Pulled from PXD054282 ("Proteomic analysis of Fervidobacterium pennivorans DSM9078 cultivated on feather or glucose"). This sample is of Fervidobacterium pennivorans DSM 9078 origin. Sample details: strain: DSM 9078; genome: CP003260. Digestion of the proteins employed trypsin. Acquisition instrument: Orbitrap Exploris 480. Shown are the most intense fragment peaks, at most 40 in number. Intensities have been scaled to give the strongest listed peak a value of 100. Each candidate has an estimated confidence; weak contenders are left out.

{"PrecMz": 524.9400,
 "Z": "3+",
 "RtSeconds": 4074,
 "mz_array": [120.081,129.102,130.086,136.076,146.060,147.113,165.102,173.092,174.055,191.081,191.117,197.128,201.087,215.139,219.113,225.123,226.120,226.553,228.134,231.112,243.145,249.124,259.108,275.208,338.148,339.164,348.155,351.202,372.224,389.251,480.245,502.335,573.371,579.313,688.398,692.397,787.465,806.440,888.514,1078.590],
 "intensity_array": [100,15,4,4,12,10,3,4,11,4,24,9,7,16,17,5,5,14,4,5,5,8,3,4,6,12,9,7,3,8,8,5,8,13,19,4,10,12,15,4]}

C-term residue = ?
Lysine (K).

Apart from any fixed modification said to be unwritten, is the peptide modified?
Yes, it is modified: oxidation to kynurenine on W5.

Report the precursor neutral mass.
1571.798 Da, where the mass equals 3 times (m/z − 1.00728).

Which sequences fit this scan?
FAEFW[Trp->Kynurenin]TVDAINKK 0.90

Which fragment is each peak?
immonium F	120.081
y1-H2O	129.102
y1-NH3	130.086
y1	147.113
AE-CO internal	173.092
a2	191.117
AE internal	201.087
b2	219.113
IN internal	228.134
NK internal	243.145
y2	275.208
FW[Trp->Kynurenin] internal	338.148
b3	348.155
y3-NH3	372.224
y3	389.251
y4	502.335
y5	573.371
y6	688.398
y7	787.465
y8	888.514
y9	1078.590

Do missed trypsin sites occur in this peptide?
Yes: after K12 (1 in all).

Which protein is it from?
ABC-type dipeptide transport system, periplasmic component (Ferpe_1837, H9UEE5), residues 195 to 207.